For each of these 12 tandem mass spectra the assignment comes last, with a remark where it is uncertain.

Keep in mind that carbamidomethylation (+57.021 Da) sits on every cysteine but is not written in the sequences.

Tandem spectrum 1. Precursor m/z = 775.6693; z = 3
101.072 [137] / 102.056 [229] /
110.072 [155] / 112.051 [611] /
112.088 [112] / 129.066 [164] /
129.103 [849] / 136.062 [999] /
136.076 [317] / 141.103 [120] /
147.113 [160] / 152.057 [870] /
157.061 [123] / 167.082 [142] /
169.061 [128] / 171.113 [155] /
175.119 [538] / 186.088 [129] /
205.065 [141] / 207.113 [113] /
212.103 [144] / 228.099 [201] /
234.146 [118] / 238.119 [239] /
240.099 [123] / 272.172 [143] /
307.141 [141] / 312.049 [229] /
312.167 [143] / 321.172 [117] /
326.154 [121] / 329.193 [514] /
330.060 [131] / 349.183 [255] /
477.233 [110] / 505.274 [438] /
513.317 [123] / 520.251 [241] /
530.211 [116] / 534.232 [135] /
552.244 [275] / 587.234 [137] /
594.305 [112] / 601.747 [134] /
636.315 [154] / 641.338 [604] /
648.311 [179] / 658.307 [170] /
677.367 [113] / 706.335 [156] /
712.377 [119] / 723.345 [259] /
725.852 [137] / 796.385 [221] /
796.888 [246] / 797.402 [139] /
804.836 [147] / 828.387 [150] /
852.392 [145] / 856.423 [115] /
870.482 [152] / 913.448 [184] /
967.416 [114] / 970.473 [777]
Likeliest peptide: SSASS(ph)PAPPMGM(ox)GVGGGSAPNTPGR at M+2 - long shot, 35%; alternatively S(ph)SASSPAPPMGM(ox)GVGGGSAPNTPGR at M+2 - long shot, 20%; alternatively SS(ph)ASSPAPPMGM(ox)GVGGGSAPNTPGR at M+2 - long shot, 15%; alternatively SSAS(ph)SPAPPMGM(ox)GVGGGSAPNTPGR at M+2 - long shot, 5%; alternatively other - long shot, 25%
Fragment ions (first sequence): 112.088 -> imm. R-NH3; 157.061 -> b2-H2O; 175.119 -> y1; 207.113 -> y4-NH3 2+; 228.099 -> b3-H2O; 312.167 -> y3-NH3; 321.172 -> y6 2+; 326.154 -> internal PPM; 329.193 -> y3; 530.211 -> internal PPMGM(ox); 587.234 -> internal PPMGM(ox)G; 641.338 -> y6; 712.377 -> y7; 796.385 -> y18-CH4SO 2+; 796.888 -> y18-CH4SO 2+ 13C; 828.387 -> y18 2+; 856.423 -> y9; 913.448 -> y10; 970.473 -> y11

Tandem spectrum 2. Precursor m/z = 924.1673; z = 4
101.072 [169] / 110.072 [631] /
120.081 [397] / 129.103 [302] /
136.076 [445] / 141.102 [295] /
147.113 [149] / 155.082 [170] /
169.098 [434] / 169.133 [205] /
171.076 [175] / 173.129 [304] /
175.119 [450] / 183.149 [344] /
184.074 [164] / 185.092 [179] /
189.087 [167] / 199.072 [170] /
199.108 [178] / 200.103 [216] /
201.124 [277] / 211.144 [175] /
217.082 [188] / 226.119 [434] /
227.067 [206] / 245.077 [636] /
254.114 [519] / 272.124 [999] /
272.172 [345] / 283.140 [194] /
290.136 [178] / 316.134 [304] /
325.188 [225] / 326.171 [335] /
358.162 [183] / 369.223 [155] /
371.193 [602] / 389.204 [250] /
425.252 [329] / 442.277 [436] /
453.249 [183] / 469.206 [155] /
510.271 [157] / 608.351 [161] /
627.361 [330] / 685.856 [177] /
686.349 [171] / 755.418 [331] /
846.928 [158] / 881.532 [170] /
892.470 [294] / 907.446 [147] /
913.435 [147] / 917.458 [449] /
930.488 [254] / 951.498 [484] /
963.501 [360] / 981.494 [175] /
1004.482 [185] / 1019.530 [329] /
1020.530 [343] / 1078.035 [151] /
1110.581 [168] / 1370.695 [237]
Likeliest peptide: STTVVSEGNPLDESM(ox)S(ph)PTAHANPYFAHQGQPGLR at M+2 - toss-up, 55%; alternatively STTVVSEGNPLDES(ph)M(ox)SPTAHANPYFAHQGQPGLR at M+2 - long shot, 15%; alternatively STTVVS(ph)EGNPLDESM(ox)SPTAHANPYFAHQGQPGLR at M+2 - long shot, 15%; alternatively other - long shot, 15%
Fragment ions (first sequence): 101.072 -> imm. Q; 110.072 -> imm. H; 120.081 -> imm. F; 136.076 -> imm. Y; 155.082 -> internal PG; 171.076 -> b2-H2O; 173.129 -> internal TV-CO; 175.119 -> y1; 183.149 -> internal PL-CO; 189.087 -> b2; 199.072 -> internal SE-H2O; 199.108 -> internal PT; 201.124 -> internal TV; 211.144 -> internal PL; 217.082 -> internal SE; 226.119 -> internal QP; 227.067 -> internal DE-H2O; 245.077 -> internal DE; 272.124 -> b3-H2O; 283.140 -> internal ANP; 290.136 -> b3; 325.188 -> internal NPL; 326.171 -> internal PLD; 358.162 -> internal LDE; 371.193 -> b4-H2O; 389.204 -> b4; 425.252 -> y4-NH3; 442.277 -> y4; 627.361 -> y6; 685.856 -> y12 2+; 755.418 -> y7; 846.928 -> y15 2+; 892.470 -> y8; 963.501 -> y9; 981.494 -> y18 2+; 1110.581 -> y10; 1370.695 -> y12

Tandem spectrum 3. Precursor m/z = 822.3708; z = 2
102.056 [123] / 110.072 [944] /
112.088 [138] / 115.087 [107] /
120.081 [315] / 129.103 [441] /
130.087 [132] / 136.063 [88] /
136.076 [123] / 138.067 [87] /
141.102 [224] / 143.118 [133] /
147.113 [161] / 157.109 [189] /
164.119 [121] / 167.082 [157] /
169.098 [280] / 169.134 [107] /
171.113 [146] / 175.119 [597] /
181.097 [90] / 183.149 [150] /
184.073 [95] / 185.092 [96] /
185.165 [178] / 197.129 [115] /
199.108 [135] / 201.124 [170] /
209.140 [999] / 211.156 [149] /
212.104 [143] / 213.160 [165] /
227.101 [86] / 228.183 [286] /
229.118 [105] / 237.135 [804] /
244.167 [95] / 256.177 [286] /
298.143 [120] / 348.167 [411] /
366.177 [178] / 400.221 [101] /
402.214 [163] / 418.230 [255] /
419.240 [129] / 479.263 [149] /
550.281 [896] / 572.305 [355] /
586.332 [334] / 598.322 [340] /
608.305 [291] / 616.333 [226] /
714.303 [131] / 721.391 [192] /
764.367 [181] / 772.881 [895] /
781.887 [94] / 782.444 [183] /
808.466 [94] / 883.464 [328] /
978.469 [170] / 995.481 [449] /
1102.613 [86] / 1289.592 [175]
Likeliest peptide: RVPSS(ph)EELDMPFR at M+1 - toss-up, 45%; alternatively RVPS(ph)SEELDMPFR at M+1 - long shot, 25%; alternatively other - long shot, 30%
Fragment ions (first sequence): 102.056 -> imm. E; 112.088 -> imm. R-NH3; 120.081 -> imm. F; 157.109 -> y1-H2O; 175.119 -> y1; 228.183 -> a2; 256.177 -> b2; 402.214 -> y3-NH3; 419.240 -> y3; 550.281 -> y4; 772.881 -> parent-H3PO4 2+; 995.481 -> b9-H3PO4; 1289.592 -> y11-H3PO4

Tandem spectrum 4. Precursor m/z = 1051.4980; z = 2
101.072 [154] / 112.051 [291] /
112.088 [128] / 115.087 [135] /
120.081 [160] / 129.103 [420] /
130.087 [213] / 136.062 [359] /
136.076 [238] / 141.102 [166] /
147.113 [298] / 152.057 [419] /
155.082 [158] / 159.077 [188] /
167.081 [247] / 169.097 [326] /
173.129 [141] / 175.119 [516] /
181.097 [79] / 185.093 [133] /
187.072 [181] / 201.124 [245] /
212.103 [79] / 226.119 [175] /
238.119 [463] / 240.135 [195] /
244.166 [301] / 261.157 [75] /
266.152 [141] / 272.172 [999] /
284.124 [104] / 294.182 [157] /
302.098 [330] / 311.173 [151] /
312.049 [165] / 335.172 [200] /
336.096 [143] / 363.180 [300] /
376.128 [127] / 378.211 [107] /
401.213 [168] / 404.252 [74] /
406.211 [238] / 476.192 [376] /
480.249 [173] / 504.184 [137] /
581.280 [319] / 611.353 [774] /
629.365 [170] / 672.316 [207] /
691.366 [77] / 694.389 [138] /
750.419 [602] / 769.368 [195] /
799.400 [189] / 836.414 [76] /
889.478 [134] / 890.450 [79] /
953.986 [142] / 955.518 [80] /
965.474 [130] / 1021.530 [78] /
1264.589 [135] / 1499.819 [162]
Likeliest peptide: APS(ph)PAPPVADQVVT(ph)PIEPR at M+1 - near certain, 99%
Fragment ions: 101.072 -> imm. Q; 112.088 -> imm. R-NH3; 141.102 -> a2; 169.097 -> b2; 175.119 -> y1; 238.119 -> b3-H3PO4; 266.152 -> internal PAP; 272.172 -> y2; 294.182 -> internal PPV; 335.172 -> b4-H3PO4; 336.096 -> b3; 401.213 -> y3; 406.211 -> b5-H3PO4; 476.192 -> a5; 480.249 -> internal PPVAD; 504.184 -> b5; 611.353 -> y5; 694.389 -> y6-H3PO4; 750.419 -> y14-H3PO4 2+; 799.400 -> y14 2+; 1499.819 -> y14-H3PO4

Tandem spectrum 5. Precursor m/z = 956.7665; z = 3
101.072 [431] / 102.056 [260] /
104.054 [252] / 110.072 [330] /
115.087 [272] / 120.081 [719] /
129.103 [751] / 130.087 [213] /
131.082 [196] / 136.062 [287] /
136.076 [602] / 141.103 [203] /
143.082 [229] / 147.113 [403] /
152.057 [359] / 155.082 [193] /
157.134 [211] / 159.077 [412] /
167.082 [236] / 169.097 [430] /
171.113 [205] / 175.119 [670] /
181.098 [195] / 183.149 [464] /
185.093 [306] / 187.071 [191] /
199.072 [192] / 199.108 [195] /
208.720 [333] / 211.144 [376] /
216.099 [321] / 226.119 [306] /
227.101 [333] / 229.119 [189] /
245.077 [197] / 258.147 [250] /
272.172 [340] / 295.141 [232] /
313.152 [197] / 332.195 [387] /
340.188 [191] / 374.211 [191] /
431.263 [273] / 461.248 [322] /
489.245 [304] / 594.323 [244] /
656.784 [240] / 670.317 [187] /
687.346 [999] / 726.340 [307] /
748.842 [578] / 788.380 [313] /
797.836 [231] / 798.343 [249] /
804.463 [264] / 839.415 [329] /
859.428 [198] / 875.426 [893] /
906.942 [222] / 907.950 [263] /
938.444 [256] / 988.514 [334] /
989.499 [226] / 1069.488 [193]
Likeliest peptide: GCGTNNPIEIGSSLS(ph)PSQISTPESGAAR at M+1 - long shot, 35%; alternatively GCGTNNPIEIGSSLSPS(ph)QISTPESGAAR at M+1 - long shot, 20%; alternatively GCGT(ph)NNPIEIGSSLSPSQISTPESGAAR at M+1 - long shot, 10%; alternatively GCGTNNPIEIGSS(ph)LSPSQISTPESGAAR at M+1 - long shot, 5%; alternatively other - long shot, 30%
Fragment ions (first sequence): 101.072 -> imm. Q; 102.056 -> imm. E; 175.119 -> y1; 374.211 -> y4; 461.248 -> y5; 670.317 -> y7-NH3; 687.346 -> y7; 788.380 -> y8; 875.426 -> y9; 988.514 -> y10

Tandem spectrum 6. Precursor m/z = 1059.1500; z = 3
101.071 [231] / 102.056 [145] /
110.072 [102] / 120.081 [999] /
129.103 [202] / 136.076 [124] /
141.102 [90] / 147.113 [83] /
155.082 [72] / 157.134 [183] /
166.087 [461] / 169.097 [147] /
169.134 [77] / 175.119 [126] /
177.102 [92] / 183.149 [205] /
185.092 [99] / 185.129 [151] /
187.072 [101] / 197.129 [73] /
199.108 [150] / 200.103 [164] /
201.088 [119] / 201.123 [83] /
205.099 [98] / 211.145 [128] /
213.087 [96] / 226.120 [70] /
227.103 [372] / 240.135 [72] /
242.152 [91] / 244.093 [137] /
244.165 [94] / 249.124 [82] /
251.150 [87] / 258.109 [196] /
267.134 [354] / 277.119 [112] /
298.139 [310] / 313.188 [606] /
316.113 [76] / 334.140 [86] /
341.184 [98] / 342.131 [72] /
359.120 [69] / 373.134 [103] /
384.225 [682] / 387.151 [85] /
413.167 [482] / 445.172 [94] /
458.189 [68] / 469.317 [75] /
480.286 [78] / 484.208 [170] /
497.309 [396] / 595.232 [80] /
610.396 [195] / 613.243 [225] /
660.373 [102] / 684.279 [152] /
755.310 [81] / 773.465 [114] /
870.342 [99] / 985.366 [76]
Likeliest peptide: AIQAILYSTEEGFEIPEADAEAADDQETF at M+2 - very likely, 90%
Fragment ions: 101.071 -> imm. Q; 102.056 -> imm. E; 120.081 -> imm. F; 136.076 -> imm. Y; 157.134 -> a2; 166.087 -> y1; 177.102 -> internal GF-CO; 183.149 -> internal IP-CO; 185.129 -> b2; 187.072 -> internal EG; 199.108 -> internal PE-CO; 200.103 -> internal QA; 201.088 -> internal EA; 205.099 -> internal GF; 211.145 -> internal IP; 227.103 -> internal PE; 242.152 -> internal IQ; 244.093 -> internal DQ; 249.124 -> y2-H2O; 258.109 -> internal QE; 267.134 -> y2; 277.119 -> internal FE; 298.139 -> internal PEA; 313.188 -> b3; 316.113 -> internal EEG; 334.140 -> internal EGF; 359.120 -> internal DDQ; 373.134 -> internal DQE; 384.225 -> b4; 387.151 -> internal EADA; 413.167 -> internal PEAD; 469.317 -> a5; 480.286 -> b5-NH3; 484.208 -> internal PEADA; 497.309 -> b5; 610.396 -> b6; 773.465 -> b7

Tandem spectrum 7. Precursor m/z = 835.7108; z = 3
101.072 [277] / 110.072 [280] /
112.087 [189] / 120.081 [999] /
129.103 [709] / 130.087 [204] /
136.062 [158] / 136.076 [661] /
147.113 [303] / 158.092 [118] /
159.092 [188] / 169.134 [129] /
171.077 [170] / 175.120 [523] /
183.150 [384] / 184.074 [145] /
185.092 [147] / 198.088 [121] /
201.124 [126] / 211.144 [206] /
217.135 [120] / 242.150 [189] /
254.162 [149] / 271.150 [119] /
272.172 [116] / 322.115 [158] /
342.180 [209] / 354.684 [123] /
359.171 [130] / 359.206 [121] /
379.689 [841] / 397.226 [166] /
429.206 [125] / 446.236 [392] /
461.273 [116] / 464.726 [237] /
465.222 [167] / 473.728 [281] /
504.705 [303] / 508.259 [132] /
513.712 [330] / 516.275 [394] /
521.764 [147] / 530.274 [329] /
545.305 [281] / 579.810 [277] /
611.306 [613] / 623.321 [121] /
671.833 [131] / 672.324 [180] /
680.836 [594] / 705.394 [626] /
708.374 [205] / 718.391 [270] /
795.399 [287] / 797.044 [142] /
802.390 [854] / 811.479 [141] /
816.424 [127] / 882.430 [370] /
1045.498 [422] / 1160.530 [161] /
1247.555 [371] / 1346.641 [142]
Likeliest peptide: RNS(ph)RFDSTIVSDYSSYVSPSR at M+2 - very likely, 90%
Fragment ions: 112.087 -> imm. R-NH3; 120.081 -> imm. F; 136.076 -> imm. Y; 158.092 -> y1-NH3; 175.120 -> y1; 185.092 -> internal SP; 271.150 -> b2; 342.180 -> y3-NH3; 354.684 -> y6 2+; 359.206 -> y3; 379.689 -> b6-H3PO4 2+; 429.206 -> y4-NH3; 446.236 -> y4; 473.728 -> b8-H3PO4 2+; 513.712 -> b8-H2O 2+; 530.274 -> b9-H3PO4 2+; 545.305 -> y5; 579.810 -> b10-H3PO4 2+; 623.321 -> b11-H3PO4 2+; 680.836 -> b12-H3PO4 2+; 708.374 -> y6; 795.399 -> y7; 802.390 -> parent-H3PO4 3+; 882.430 -> y8; 1045.498 -> y9; 1160.530 -> y10; 1247.555 -> y11; 1346.641 -> y12

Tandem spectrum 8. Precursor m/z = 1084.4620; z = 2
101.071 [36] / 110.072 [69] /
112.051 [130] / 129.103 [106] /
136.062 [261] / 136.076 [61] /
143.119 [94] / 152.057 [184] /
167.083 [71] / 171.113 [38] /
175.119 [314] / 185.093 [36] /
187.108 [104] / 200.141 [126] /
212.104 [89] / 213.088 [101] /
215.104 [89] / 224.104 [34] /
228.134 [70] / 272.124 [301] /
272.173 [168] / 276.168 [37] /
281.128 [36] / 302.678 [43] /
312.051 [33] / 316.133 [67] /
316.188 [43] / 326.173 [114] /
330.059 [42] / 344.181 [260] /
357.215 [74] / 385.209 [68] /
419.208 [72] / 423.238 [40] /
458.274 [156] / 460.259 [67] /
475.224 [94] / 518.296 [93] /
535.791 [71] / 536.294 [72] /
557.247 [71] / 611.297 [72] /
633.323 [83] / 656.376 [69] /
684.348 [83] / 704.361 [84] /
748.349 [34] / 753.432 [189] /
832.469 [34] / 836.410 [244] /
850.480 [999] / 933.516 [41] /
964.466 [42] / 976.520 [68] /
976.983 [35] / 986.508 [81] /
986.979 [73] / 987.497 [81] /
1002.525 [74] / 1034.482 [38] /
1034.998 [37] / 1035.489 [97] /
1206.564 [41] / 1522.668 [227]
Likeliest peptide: M(ox)SVSSTS(ph)GQGGQQPQGMFTR at M+1 - long shot, 30%; alternatively M(ox)SVSST(ph)SGQGGQQPQGMFTR at M+1 - long shot, 15%; alternatively M(ox)SVSS(ph)TSGQGGQQPQGMFTR at M+1 - long shot, 10%; alternatively M(ox)S(ph)VSSTSGQGGQQPQGMFTR at M+1 - long shot, 10%; alternatively other - long shot, 35%
Fragment ions (first sequence): 101.071 -> imm. Q; 175.119 -> y1; 276.168 -> y2; 316.133 -> b3-H2O; 423.238 -> y3; 611.297 -> y5; 836.410 -> y7; 964.466 -> y8; 1206.564 -> y11

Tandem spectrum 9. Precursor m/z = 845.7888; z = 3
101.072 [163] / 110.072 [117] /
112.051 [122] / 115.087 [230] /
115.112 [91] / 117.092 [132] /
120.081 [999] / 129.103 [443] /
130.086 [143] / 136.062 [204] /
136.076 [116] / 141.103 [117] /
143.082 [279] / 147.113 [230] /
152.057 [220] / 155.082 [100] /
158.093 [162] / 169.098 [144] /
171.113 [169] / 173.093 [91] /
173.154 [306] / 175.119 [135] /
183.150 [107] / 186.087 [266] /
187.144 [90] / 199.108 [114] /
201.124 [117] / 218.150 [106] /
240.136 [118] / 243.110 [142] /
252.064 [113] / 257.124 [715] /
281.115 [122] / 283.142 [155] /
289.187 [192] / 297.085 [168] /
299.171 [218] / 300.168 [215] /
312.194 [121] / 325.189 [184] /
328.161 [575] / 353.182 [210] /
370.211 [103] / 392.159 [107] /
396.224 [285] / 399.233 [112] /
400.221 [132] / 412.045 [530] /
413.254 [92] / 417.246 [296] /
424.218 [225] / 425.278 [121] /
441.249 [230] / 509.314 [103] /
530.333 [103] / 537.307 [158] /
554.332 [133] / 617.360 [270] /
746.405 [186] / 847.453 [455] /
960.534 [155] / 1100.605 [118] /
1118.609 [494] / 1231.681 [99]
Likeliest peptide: GATVNPFT(ph)PKLHLMMEVLKISK at M+1 - long shot, 15%; alternatively QSFGRSALLLSGGATFGMSHIGVIK at M+1 - long shot, 15%; alternatively GATVNPFTPKLHLMMEVLKIS(ph)K at M+1 - long shot, 10%; alternatively GAT(ph)VNPFTPKLHLMMEVLKISK at M+1 - long shot, 10%; alternatively other - toss-up, 50%
Fragment ions (first sequence): 101.072 -> a2; 110.072 -> imm. H; 120.081 -> imm. F; 129.103 -> y1-H2O; 130.086 -> y1-NH3; 147.113 -> y1

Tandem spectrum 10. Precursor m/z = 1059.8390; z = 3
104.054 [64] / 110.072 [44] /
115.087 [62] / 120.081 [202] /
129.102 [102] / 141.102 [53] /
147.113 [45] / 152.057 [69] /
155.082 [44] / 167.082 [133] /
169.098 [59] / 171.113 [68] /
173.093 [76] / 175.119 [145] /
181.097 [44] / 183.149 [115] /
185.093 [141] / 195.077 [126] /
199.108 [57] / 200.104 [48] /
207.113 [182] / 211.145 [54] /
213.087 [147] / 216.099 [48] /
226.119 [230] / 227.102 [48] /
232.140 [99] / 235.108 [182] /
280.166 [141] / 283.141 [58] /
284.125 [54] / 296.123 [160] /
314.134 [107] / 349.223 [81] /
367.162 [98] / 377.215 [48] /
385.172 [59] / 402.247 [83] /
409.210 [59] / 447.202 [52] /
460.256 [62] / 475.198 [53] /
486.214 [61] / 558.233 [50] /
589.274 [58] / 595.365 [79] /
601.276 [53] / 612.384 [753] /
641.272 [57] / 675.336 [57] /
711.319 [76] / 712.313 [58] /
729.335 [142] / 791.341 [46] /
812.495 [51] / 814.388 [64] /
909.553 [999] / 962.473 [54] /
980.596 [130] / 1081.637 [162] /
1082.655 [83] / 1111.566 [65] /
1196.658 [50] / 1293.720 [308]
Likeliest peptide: SFMPQGGGGFGAPS(ph)PITTNPDTAPSIPIGLGR - toss-up, 60%; alternatively SFMPQGGGGFGAPSPITT(ph)NPDTAPSIPIGLGR - long shot, 15%; alternatively SFMPQGGGGFGAPSPIT(ph)TNPDTAPSIPIGLGR - long shot, 10%; alternatively other - long shot, 15%
Fragment ions (first sequence): 104.054 -> imm. M; 120.081 -> imm. F; 141.102 -> internal AP-CO; 155.082 -> internal TA-H2O; 167.082 -> internal PS-H2O; 169.098 -> internal AP; 171.113 -> internal IG; 173.093 -> internal TA; 175.119 -> y1; 183.149 -> internal PI-CO; 185.093 -> internal PS; 207.113 -> a2; 211.145 -> internal PI; 213.087 -> internal PD; 216.099 -> internal TN; 226.119 -> internal PQ; 232.140 -> y2; 235.108 -> b2; 283.141 -> internal PQG; 296.123 -> internal PDT-H2O; 314.134 -> internal PDT; 385.172 -> internal PDTA; 402.247 -> y4; 475.198 -> internal PS(ph)PI; 612.384 -> y6; 812.495 -> y8; 909.553 -> y9; 980.596 -> y10; 1081.637 -> y11; 1196.658 -> y12; 1293.720 -> y13

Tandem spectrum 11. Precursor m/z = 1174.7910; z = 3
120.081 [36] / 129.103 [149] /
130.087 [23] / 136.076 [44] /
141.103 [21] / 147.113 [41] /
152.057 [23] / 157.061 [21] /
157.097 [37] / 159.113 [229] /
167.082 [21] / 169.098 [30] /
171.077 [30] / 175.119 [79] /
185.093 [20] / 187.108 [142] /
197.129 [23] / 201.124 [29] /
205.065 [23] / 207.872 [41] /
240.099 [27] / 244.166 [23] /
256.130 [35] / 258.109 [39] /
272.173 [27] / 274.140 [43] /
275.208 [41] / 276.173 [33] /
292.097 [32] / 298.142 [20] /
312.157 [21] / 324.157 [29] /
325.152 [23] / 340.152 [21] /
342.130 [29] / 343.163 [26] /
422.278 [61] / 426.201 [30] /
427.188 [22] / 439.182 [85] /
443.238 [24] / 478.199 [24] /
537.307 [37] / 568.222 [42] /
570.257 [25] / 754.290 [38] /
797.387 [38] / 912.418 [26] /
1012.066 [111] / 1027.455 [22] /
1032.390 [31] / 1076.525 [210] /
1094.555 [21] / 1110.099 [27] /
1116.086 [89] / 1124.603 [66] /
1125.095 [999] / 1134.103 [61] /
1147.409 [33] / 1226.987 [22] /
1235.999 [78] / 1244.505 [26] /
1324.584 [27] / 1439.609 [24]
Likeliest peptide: SVSSTSGM(ox)LSPPEDEGEYDDLS(ph)DDDMEDFKK at M+1 - likely, 80%; alternatively other - long shot, 20%
Fragment ions: 120.081 -> imm. F; 129.103 -> y1-H2O; 130.087 -> y1-NH3; 136.076 -> imm. Y; 147.113 -> y1; 159.113 -> a2; 169.098 -> b2-H2O; 187.108 -> b2; 256.130 -> b3-H2O; 274.140 -> b3; 275.208 -> y2; 292.097 -> internal SGM(ox); 324.157 -> internal PPE; 342.130 -> internal PED; 343.163 -> b4-H2O; 422.278 -> y3; 439.182 -> internal PPED; 537.307 -> y4; 568.222 -> internal PPEDE; 797.387 -> y6; 912.418 -> y7; 1235.999 -> y21-H3PO4 2+; 1324.584 -> y11-H3PO4; 1439.609 -> y12-H3PO4

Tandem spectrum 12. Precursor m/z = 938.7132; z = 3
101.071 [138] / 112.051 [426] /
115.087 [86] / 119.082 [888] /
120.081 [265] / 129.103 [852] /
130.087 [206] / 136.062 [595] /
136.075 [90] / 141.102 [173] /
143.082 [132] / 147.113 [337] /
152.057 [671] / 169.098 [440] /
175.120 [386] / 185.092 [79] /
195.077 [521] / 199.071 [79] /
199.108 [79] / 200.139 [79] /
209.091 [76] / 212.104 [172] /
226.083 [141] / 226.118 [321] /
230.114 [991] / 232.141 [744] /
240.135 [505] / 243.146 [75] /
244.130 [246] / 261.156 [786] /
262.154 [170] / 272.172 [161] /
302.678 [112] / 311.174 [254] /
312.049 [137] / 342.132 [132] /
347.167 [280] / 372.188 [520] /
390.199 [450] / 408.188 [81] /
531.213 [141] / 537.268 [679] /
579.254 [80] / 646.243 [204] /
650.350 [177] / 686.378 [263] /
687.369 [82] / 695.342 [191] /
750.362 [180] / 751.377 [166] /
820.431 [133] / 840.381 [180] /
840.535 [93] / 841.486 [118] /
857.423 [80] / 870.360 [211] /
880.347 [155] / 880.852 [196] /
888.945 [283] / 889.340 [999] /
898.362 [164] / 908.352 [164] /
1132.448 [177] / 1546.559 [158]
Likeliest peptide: TQPAAANGNVDDTTDS(ph)QES(ph)TLFENK at M+1 - toss-up, 50%; alternatively TQPAAANGNVDDTT(ph)DSQES(ph)TLFENK at M+1 - long shot, 15%; alternatively TQPAAANGNVDDT(ph)TDSQES(ph)TLFENK at M+1 - long shot, 5%; alternatively TQPAAANGNVDDTTDS(ph)QEST(ph)LFENK at M+1 - long shot, 5%; alternatively other - long shot, 25%
Fragment ions (first sequence): 101.071 -> imm. Q; 120.081 -> imm. F; 129.103 -> y1-H2O; 130.087 -> y1-NH3; 147.113 -> y1; 212.104 -> b2-H2O; 230.114 -> b2; 240.135 -> internal PAA; 243.146 -> y2-H2O; 244.130 -> y2-NH3; 261.156 -> y2; 311.174 -> internal PAAA; 372.188 -> y3-H2O; 390.199 -> y3; 537.268 -> y4; 579.254 -> y9-H2O 2+; 650.350 -> y5

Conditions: Sample origin: Neurospora crassa. Proteins were subjected to digestion with trypsin. The instrument in this experiment was Q Exactive.